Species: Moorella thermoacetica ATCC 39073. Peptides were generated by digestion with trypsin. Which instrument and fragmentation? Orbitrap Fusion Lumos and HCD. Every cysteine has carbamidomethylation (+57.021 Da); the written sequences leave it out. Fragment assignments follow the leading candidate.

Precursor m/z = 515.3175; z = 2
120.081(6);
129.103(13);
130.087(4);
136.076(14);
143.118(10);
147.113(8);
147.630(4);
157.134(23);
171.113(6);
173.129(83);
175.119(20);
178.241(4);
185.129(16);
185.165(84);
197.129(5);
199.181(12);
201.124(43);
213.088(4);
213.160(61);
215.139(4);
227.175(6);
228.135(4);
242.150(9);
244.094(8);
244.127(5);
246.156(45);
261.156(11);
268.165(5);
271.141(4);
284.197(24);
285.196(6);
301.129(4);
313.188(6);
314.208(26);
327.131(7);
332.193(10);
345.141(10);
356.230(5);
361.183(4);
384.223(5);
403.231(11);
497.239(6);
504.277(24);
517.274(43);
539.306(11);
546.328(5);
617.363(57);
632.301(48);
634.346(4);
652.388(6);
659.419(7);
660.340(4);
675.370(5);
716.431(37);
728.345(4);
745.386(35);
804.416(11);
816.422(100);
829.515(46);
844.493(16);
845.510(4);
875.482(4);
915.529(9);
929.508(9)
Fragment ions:
147.113	y1
261.156	y2
332.193	y3
403.231	y4
504.277	y5
617.363	y6
716.431	y7
829.515	y8
201.124	b2
314.208	b3
129.103	y1-18
130.087	y1-17
244.127	y2-17
173.129	a2
Shortlist: {"SILVLTAANK": 0.99}
Modifications: none
Formula: C46H84N12O14
Calculated monoisotopic mass: 1028.6230 Da
Intensity explained: 33%
Bond coverage: 8 of 9
Neutral mass: 1028.620 Da
Probable second peptide in the scan: VLALDGVDAR [z=2] - y1 175.119, b2 213.160, y2 246.156, b3 284.197, y3 361.183, y5 517.274, y6 632.301, y7 745.386, y8 816.422, y9 929.508